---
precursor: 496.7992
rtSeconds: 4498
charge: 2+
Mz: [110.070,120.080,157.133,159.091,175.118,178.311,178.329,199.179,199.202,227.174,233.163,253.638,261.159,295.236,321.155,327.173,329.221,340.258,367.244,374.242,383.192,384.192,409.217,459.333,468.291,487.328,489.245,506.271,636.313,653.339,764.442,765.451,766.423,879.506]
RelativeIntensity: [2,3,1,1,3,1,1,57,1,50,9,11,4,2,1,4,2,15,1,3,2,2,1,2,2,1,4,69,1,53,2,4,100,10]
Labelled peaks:
  120.08 imm F
  175.12 y1
  199.18 a2
  227.17 b2
  233.16 int. LF-CO
  253.64 y4++
  261.16 int. LF
  321.16 y2-NH3
  327.17 y5++
  340.26 b3
  374.24 int. LLF
  409.22 y3
  459.33 a4
  487.33 b4
  489.25 y4-NH3
  506.27 y4
  636.31 y5-NH3
  653.34 y5
  766.42 y6
  879.51 y7
Proposed sequence: LLLFPAYR
Est. probability: 99%
Error: -1.7 ppm
Matched intensity: 94%
Backbone bonds with an ion: 6 of 7
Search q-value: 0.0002
Measured neutral mass: 991.584 Da
Residues whose order the peaks leave open: A6-Y7

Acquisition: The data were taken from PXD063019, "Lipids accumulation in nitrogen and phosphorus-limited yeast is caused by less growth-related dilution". Species listed for the study: Yarrowia lipolytica and Rhodotorula toruloides. Sample details: strain: IFO0880; material: cells; method: label-free data-dependent acquisition, Orbitrap Fusion Lumos. The digest was prepared with trypsin. Peptides were fragmented with HCD.